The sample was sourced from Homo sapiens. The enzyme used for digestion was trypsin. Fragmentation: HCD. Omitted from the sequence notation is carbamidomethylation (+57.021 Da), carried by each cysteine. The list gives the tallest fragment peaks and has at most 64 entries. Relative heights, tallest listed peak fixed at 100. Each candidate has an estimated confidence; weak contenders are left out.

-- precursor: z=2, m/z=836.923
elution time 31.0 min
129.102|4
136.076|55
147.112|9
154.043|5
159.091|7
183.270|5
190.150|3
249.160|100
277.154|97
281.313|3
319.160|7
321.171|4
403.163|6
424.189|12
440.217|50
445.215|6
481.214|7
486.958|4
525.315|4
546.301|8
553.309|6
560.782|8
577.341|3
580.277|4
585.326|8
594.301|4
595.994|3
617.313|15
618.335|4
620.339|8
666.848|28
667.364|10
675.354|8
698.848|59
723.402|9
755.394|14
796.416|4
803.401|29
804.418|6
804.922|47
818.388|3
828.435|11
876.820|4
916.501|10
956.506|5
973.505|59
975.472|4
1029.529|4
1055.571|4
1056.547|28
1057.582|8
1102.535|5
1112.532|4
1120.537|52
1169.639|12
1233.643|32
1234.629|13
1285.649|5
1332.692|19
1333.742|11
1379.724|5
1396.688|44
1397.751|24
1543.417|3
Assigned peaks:
147.112,y(1) +K
546.301,y(4) +RNE
675.354,y(5) +E
803.401,y(6) +Q
916.501,y(7) +I
973.505,y(8) +G
1120.537,y(9) +M[Oxidation]
560.782,y(9)++
1233.643,y(10) +I
617.313,y(10)++
1396.688,y(11) +Y
698.848,y(11)++
755.394,y(12)++ +I
277.154,b(2) +YI
440.217,b(3) +Y
553.309,b(4) +I
129.102,y(1)-H2O
1056.547,y(9)-CH4SO
1102.535,y(9)-H2O
1332.692,y(11)-CH4SO
666.848,y(11)-CH4SO++
249.160,a(2)
804.922,precursor-CH4SO++
424.189,internal-YIM[Oxidation]
481.214,internal-YIM[Oxidation]G
136.076,imm(Y)
Interpretation: YIYIM[Oxidation]GIQERNEK
Estimated confidence: 99%
Calculated mass: 1671.8290 Da
Bond coverage: 10 of 12
Protein's organism: Homo sapiens